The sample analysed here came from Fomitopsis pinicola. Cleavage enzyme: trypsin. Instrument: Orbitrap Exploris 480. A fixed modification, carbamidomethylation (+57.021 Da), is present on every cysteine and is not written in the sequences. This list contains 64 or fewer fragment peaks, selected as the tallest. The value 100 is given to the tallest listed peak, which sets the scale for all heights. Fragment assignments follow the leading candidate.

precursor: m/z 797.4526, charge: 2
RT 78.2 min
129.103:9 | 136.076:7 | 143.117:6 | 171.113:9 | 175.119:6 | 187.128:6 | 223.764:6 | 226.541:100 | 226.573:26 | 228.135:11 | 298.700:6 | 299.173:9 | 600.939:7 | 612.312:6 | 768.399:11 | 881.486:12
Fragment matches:
m/z 175.119: y(1)
m/z 612.312: y(5)
m/z 768.399: y(7)
m/z 881.486: y(8)
m/z 228.135: b(2)
m/z 299.173: b(3)
Interpretation: NLALSTIIGVNPPER (0.90)
Modified residues: none
Chemical formula: C70H120N20O22
Cleavages seen: 6 of 14
Protein: dihydroneopterin aldolase (FOMPIDRAFT_1132301, S8F0X9)
Neutral mass: 1592.891 Da
Order not shown by the fragments: N1-L2, L4-I7, G9-V10, N11-E14